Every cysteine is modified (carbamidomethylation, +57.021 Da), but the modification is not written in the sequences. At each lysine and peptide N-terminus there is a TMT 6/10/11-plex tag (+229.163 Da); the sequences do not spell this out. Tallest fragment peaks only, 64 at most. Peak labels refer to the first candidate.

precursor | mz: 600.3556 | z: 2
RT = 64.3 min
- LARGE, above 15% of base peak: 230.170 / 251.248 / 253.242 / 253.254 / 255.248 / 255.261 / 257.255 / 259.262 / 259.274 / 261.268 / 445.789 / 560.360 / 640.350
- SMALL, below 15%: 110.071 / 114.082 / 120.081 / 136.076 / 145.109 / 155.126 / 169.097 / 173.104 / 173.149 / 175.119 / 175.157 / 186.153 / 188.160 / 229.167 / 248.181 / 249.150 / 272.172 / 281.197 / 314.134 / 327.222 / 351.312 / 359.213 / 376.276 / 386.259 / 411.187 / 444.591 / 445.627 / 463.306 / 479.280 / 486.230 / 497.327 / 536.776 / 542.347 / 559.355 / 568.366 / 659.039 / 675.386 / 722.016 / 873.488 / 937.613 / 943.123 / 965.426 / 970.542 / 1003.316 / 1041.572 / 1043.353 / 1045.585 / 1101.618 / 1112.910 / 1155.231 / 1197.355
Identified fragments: 376.276 (y1), 463.306 (y2), 560.360 (y3), 675.386 (y4), 873.488 (y6), 327.222 (b1), 640.350 (b4), 542.347 (y3-H2O), 497.327 (a3), 230.170 (cleaved tag)
Rank 1: PPTDPSK
Conf.: 95%
Mods: only the fixed ones; Calculated mass: 1198.6963 Da; Error: +0.3 ppm; Matched intensity: 25%; Backbone bonds with an ion: 5 of 6; Measured neutral mass: 1198.697 Da

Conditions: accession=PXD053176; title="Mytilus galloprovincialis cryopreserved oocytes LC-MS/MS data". Sample source (organism): Mytilus galloprovincialis. Sample details: material: oocytes; multiplexed conditions: seawater control, DMSO 1.5 M, ethylene glycol 1.5 M, each cryoprotectant with flash freezing or monitored slow freezing; fraction: 4. Protease: trypsin. MS used: LTQ Orbitrap Elite.